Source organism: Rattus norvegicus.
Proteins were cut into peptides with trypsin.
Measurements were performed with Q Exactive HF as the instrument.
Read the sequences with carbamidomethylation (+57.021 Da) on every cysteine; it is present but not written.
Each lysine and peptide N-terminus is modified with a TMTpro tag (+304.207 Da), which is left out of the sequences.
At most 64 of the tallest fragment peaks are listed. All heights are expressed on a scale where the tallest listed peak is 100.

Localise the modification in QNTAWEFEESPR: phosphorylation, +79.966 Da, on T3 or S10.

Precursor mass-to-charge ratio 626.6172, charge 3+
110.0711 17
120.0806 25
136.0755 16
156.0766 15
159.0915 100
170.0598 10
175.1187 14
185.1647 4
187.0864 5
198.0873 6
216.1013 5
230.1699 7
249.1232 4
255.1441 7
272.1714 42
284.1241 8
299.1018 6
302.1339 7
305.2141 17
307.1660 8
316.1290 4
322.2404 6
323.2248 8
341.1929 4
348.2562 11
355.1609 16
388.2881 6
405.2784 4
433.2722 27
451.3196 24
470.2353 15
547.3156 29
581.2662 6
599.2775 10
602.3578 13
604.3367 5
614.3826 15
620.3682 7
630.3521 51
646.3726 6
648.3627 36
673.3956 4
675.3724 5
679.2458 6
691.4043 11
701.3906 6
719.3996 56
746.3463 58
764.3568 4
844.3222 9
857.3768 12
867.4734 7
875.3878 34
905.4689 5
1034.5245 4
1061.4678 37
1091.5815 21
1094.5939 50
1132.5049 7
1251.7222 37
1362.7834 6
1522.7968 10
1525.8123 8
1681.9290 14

S10, not T3, is consistent with b3 at 648.3627, b4 at 719.3996 and y6 at 844.3222. Site assignment: S10 (QNTAWEFEES[Phospho]PR).

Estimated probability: 99%
Ion assignments:
120.0806 → imm. F
159.0915 → imm. W
175.1187 → y1
255.1441 → y2-NH3
272.1714 → y2
305.2141 → cleaved tag
316.1290 → int WE
341.1929 → y3-H3PO4
405.2784 → a1
433.2722 → b1
470.2353 → y4-H3PO4
547.3156 → b2
599.2775 → y5-H3PO4
620.3682 → a3
630.3521 → b3-H2O
648.3627 → b3
679.2458 → y5-H2O
691.4043 → a4
701.3906 → b4-H2O
719.3996 → b4
746.3463 → y6-H3PO4
844.3222 → y6
875.3878 → y7-H3PO4
1034.5245 → b6
1061.4678 → y8-H3PO4
1132.5049 → y9-H3PO4